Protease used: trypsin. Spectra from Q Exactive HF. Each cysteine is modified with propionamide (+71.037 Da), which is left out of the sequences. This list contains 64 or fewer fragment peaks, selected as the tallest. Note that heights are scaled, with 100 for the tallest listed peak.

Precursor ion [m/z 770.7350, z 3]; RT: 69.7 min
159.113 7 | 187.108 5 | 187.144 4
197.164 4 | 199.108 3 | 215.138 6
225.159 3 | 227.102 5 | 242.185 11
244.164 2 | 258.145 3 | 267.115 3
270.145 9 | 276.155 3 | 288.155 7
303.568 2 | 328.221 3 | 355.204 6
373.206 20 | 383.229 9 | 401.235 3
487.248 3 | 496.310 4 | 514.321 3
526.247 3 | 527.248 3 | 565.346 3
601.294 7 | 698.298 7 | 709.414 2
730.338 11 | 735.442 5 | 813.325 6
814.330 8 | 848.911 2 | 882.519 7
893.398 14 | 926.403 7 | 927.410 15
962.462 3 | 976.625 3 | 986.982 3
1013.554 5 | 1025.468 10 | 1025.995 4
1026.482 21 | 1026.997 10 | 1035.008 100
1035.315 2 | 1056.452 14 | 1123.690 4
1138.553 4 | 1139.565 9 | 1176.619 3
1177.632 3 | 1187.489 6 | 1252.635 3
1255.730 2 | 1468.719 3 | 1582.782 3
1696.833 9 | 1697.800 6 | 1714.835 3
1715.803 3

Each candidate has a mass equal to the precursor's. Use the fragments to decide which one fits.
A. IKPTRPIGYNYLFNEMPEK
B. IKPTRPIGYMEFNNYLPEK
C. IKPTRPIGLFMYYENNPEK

C
Matching b and y ions: 6 for A, 6 for B and 15 for C.

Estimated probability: 99%
Fragment matches: y3^2+ 187.108; internal PT 199.108; b2-17 225.159; internal PE 227.102; b2 242.185; y2-18 258.145; y2 276.155; y3-18 355.204; y3 373.206; y4 487.248; internal PTRPI 565.346; y5 601.294; b12^2+ 709.414; y6 730.338; y14-18^2+ 848.911; y7 893.398; b9 976.625; y17-18^2+ 1025.995; y17-17^2+ 1026.482; y17^2+ 1035.008; y8 1056.452; b10 1123.690; y9 1187.489; y14-18 1696.833; y14-17 1697.800; y14 1714.835